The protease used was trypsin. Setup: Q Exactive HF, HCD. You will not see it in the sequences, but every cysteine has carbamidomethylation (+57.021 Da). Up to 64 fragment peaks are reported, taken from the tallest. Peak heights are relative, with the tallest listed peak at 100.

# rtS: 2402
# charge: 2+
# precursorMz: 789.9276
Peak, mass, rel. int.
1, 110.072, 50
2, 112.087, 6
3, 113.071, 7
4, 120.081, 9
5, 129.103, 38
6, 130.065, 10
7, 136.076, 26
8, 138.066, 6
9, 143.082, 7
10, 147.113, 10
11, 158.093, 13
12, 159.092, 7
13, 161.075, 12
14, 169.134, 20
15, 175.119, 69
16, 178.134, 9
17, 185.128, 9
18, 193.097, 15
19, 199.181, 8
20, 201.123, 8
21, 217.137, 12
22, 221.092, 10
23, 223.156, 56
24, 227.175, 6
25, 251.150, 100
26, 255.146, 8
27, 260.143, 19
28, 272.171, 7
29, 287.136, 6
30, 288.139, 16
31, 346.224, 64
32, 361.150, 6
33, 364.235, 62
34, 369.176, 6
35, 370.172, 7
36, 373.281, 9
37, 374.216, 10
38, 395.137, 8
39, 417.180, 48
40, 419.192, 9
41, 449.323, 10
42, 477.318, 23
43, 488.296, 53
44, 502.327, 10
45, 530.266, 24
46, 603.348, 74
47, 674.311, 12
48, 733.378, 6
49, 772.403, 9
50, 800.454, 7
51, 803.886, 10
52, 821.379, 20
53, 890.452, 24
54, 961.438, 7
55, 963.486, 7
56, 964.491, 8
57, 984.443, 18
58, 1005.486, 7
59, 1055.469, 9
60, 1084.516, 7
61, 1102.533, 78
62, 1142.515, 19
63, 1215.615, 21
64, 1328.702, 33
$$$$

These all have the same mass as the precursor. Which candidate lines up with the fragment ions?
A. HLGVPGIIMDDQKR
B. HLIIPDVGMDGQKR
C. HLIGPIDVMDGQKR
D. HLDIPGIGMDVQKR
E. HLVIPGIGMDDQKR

Answer: B, HLIIPDVGMDGQKR.

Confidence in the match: confident, 99%
Assigned peaks: 110.072 = imm. H, 112.087 = imm. R-NH3, 158.093 = y1-NH3, 175.119 = y1, 199.181 = int LI-CO, 223.156 = a2, 227.175 = int LI, 251.150 = b2, 288.139 = int VGM, 346.224 = b3-H2O, 364.235 = b3, 369.176 = int PDVG, 449.323 = a4, 477.318 = b4, 488.296 = y4, 890.452 = y8, 1005.486 = y9, 1084.516 = y10-H2O, 1102.533 = y10, 1215.615 = y11, 1328.702 = y12